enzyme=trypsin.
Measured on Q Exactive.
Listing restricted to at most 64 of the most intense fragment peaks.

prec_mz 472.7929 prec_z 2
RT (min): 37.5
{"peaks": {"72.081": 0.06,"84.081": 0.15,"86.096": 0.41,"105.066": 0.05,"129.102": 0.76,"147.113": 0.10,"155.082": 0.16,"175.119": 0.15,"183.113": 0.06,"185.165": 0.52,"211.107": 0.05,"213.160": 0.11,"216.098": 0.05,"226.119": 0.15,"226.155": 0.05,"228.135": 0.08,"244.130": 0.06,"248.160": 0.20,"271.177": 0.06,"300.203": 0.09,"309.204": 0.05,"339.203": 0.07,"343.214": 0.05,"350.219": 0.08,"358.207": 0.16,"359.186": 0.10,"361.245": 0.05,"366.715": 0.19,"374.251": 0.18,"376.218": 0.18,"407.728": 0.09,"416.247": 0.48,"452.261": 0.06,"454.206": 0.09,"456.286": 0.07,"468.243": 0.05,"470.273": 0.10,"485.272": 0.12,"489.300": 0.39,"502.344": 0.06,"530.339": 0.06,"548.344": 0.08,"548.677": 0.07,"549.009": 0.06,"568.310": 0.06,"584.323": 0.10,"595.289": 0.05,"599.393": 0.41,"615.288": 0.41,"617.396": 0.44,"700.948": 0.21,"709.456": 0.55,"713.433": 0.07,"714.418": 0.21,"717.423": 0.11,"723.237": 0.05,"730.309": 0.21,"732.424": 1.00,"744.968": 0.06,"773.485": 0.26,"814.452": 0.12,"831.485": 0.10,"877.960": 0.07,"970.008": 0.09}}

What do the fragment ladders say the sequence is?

Precursor (2+) at m/z 472.7929: neutral mass 943.571 Da.

With water plus a proton (19.018) as the starting point, the y ladder from the C-terminus reads:
y1 147.113: +128.095 = K
y2 248.160: +101.047 = T
y3 376.218: +128.058 = Q
y4 489.300: +113.082 = L/I
y5 617.396: +128.096 = K
y6 732.424: +115.028 = D
y7 831.485: +99.061 = V
Delta (MH+ - last y): 113.09 = L/I

b ladder, read from the N-terminal end, beginning with a proton (1.007):
b2 213.160: +212.153 = a gap that could be L/I + V
b4 456.286: +243.126 = a gap that could be D + K, or R + S

The spectrum is assigned to LVDKLQTK, calculated mass 943.570 Da. Caveat: nothing in these steps tells L from I.

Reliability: very high, 99%
Peaks accounted for:
| m/z | ion |
|---|---|
| 72.081 | imm V |
| 84.081 | imm K-17 |
| 86.096 | imm L/I |
| 129.102 | y1-18 |
| 147.113 | y1 |
| 185.165 | a2 |
| 213.160 | b2 |
| 244.130 | DK internal |
| 248.160 | y2 |
| 309.204 | y5^2 |
| 358.207 | y3-18 |
| 366.715 | y6^2 |
| 376.218 | y3 |
| 416.247 | y7^2 |
| 456.286 | b4 |
| 485.272 | DKLQ internal |
| 489.300 | y4 |
| 599.393 | y5-18 |
| 617.396 | y5 |
| 714.418 | y6-18 |
| 732.424 | y6 |
| 831.485 | y7 |